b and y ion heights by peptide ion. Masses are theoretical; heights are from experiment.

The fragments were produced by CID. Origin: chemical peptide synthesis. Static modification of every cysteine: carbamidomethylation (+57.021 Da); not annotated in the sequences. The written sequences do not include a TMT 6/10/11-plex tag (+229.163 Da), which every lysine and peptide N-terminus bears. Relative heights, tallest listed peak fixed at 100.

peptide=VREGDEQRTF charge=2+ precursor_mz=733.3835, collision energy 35
267.134 1 y2
329.239 3 b1
393.719 4 b5(2+)
423.235 2 y3
458.240 2 b6(2+)
485.340 5 b2
522.270 1 b7(2+)
551.294 45 y4
569.268 4 y9(2+)
600.320 29 b8(2+)
614.382 10 b3
650.844 17 b9(2+)
671.404 5 b4
680.336 74 y5
786.431 100 b5
795.363 1 y6
852.385 7 y7
915.473 25 b6
981.427 5 y8
1043.532 2 b7

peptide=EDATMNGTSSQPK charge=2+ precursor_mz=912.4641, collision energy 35
359.213 10 b1
376.276 13 y1
473.328 100 y2
474.240 73 b2
545.277 13 b3
601.387 6 y3
646.325 24 b4
688.419 13 y4
733.361 4 y12(2+)
775.451 20 y5
777.365 20 b5
876.499 14 y6
891.408 30 b6
933.520 21 y7
948.429 9 b7
1047.563 22 y8
1049.477 17 b8
1136.509 9 b9
1178.604 19 y9
1223.541 11 b10
1279.651 15 y10
1350.688 38 y11
1351.600 62 b11
1448.652 4 b12
1465.715 9 y12

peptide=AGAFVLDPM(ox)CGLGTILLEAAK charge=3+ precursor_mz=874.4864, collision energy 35
301.207 2 b1
324.200 1 y4(2+)
358.229 2 b2
376.276 100 y1
429.266 9 b3
447.313 75 y2
518.350 51 y3
544.350 2 y8(2+)
572.861 17 y9(2+)
576.334 7 b4
629.403 9 y10(2+)
647.393 57 y4
657.913 3 y11(2+)
675.403 13 b5
737.929 6 y12(2+)
760.477 44 y5
788.487 36 b6
811.446 10 y13(2+)
859.973 34 y14(2+)
903.514 31 b7
917.486 2 y15(2+)
974.028 3 y16(2+)
986.645 8 y7
1000.567 2 b8
1023.562 3 y17(2+)
1097.097 6 y18(2+)
1132.615 5 y19(2+)
1144.714 5 y9
1147.602 7 b9
1161.126 2 y20(2+)
1257.798 1 y10
1307.633 2 b10
1314.819 1 y11
1364.654 2 b11
1477.738 7 b12
1534.760 2 b13
1635.807 5 b14
1748.891 9 b15
1861.975 2 b16

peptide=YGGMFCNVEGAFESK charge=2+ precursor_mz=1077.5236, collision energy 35
376.276 16 y1
393.234 12 b1
450.255 10 b2
463.308 44 y2
507.276 23 b3
548.298 1 y8(2+)
592.350 18 y3
605.319 2 y9(2+)
638.317 31 b4
739.419 41 y4
758.869 1 y11(2+)
785.385 25 b5
810.456 18 y5
824.389 2 y12(2+)
852.900 1 y13(2+)
867.477 100 y6
881.411 2 y14(2+)
945.416 24 b6
996.520 58 y7
1059.459 66 b7
1095.588 16 y8
1158.527 40 b8
1209.631 24 y9
1287.570 82 b9
1344.591 20 b10
1369.662 30 y10
1415.629 34 b11
1516.730 27 y11
1562.697 13 b12
1647.771 7 y12
1691.740 28 b13
1704.792 9 y13
1761.814 25 y14
1778.772 10 b14

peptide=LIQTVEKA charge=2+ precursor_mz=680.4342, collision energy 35
343.254 22 b1
447.313 22 y2
456.338 19 b2
576.355 14 y3
584.397 18 b3
635.910 100 b7(2+)
675.424 5 y4
685.445 4 b4
776.472 19 y5
784.513 8 b5
904.530 18 y6
913.556 15 b6
1017.614 27 y7

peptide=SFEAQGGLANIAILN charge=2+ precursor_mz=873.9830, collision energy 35
359.229 25 y3
430.266 37 y4
464.271 12 b2
543.350 50 y5
593.313 25 b3
657.393 50 y6
664.350 50 b4
728.430 50 y7
792.409 87 b5
841.514 87 y8
849.430 87 b6
906.452 25 b7
955.557 37 y10
1019.536 100 b8
1083.616 25 y11
1090.573 75 b9
1154.653 25 y12
1204.616 37 b10
1317.700 100 b11
1388.737 62 b12
1501.821 75 b13

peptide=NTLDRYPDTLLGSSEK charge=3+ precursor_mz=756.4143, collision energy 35
344.213 4 b1
376.276 32 y1
415.240 12 b5(2+)
425.248 3 y6(2+)
445.261 7 b2
496.772 7 b6(2+)
505.318 11 y2
532.313 7 y8(2+)
545.298 3 b7(2+)
558.345 5 b3
589.827 3 y9(2+)
592.350 15 y3
602.812 100 b8(2+)
638.353 4 y10(2+)
653.335 21 b9(2+)
673.372 40 b4
679.382 18 y4
709.878 42 b10(2+)
719.885 47 y11(2+)
736.404 56 y5
766.420 18 b11(2+)
794.930 22 b12(2+)
797.936 34 y12(2+)
829.473 11 b5
838.446 14 b13(2+)
849.488 18 y6
855.449 4 y13(2+)
881.962 10 b14(2+)
911.991 3 y14(2+)
946.484 16 b15(2+)
962.572 14 y7
992.536 3 b6
1063.620 51 y8
1204.616 4 b8
1275.699 5 y10
1418.748 4 b10
1438.763 1 y11

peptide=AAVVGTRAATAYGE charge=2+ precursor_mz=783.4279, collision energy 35
301.207 34 b1
368.145 7 y3
372.244 51 b2
439.182 2 y4
442.779 31 b7(2+)
470.230 32 y9(2+)
471.313 68 b3
478.298 7 b8(2+)
513.817 9 b9(2+)
540.230 2 y5
564.340 20 b10(2+)
570.381 44 b4
599.859 67 b11(2+)
611.267 1 y6
627.403 13 b5
681.391 100 b12(2+)
682.304 8 y7
709.901 68 b13(2+)
728.450 13 b6
838.405 8 y8
884.552 7 b7
939.453 14 y9
955.589 3 b8
996.474 65 y10
1026.626 10 b9
1095.543 70 y11
1127.673 6 b10
1194.611 35 y12
1198.711 15 b11
1265.648 48 y13
1361.774 2 b12
1418.795 1 b13